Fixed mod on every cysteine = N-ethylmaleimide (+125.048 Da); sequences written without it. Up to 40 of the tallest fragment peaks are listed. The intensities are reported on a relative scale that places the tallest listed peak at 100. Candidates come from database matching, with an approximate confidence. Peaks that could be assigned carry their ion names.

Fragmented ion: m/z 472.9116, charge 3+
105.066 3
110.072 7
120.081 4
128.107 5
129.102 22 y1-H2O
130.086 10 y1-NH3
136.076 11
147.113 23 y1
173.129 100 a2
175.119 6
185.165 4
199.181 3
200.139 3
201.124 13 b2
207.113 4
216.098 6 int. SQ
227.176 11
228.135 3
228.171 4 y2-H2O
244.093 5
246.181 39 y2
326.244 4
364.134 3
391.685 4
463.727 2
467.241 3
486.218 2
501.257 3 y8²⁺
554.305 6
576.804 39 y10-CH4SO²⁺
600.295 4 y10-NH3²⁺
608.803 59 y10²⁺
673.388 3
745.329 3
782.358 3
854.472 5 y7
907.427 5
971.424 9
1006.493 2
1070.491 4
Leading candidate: SISQM[Oxidation]PREPEVK [90%]
Mods: oxidation on M5
Theoretical neutral mass: 1415.7079 Da
Error: +3.6 ppm
Intensity explained: 73%
Bond coverage: 5 of 11
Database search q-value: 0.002
Organism: Drosophila melanogaster

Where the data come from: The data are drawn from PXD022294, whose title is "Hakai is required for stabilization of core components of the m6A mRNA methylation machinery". Organism: Drosophila melanogaster. Proteins were proteolysed with trypsin. The mass spectrometer used was Q Exactive Plus, with HCD as the fragmentation method.